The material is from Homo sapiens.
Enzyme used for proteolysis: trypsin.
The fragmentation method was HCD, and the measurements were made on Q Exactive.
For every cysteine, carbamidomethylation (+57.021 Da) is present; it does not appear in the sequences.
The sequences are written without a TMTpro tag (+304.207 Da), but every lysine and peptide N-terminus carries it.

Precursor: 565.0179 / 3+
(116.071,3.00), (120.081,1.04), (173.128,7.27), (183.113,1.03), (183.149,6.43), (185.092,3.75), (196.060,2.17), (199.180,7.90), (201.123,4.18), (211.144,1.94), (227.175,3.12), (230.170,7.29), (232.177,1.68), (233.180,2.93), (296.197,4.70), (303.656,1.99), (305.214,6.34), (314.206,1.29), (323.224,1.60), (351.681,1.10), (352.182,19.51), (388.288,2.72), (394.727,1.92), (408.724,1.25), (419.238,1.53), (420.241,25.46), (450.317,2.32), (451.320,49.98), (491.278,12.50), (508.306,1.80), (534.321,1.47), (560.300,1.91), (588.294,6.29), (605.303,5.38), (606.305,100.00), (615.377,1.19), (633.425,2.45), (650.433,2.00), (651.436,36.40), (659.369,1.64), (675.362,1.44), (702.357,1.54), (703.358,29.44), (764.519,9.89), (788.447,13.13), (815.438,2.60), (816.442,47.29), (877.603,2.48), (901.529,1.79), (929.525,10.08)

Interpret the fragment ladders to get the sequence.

The 3+ precursor at m/z 565.0179 corresponds to a neutral mass of 1692.032 Da.

y ladder as read from the C-terminus, with water plus a proton (19.018) as the base:
y1 451.320: +432.302 = K(+304.21)
y3 651.436: +200.116 = a gap, perhaps L/I + S, or T + V
y4 764.519: +113.083 = L/I
y5 877.603: +113.084 = L/I
The gap from the last y ion to the whole peptide (MH+) is 815.44, which corresponds to an unassigned stretch

b ions read from the N-terminal end; the starting point is a proton (1.007):
b1 420.241: +419.234 = possibly D, after taking off the terminal +304.21
b2 491.278: +71.037 = A
b3 606.305: +115.027 = D
b4 703.358: +97.053 = P
b5 816.442: +113.084 = L/I
b6 929.525: +113.083 = L/I

These singly charged ions give only part of the sequence: {419.234}ADPLLL{200.116}K. Mass does not tell L from I, so L stands for either.

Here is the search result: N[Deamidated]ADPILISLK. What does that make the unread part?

419.234 = [TMTpro]-N[Deamidated] (calculated 419.234)
200.116 = SL (calculated 200.116)
The peptide's calculated mass is 1692.032 Da.

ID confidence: confident
Peak labels:
- y1, 451.32
- y3, 651.44
- y4, 764.52
- y5, 877.60
- b1, 420.24
- b2, 491.28
- b3, 606.31
- b4, 703.36
- b5, 816.44
- b6, 929.53
- y3-H2O, 633.43
- b3-H2O, 588.29
- a4, 675.36
- a5, 788.45
- a6, 901.53
- internal IS-CO, 173.13
- internal IS-H2O, 183.11
- internal PI-CO, 183.15
- internal IL-CO, 199.18
- internal IS, 201.12
- internal PI, 211.14
- internal IL, 227.18
- internal LIS-H2O, 296.20
- internal LIS, 314.21
- intact tag, 305.21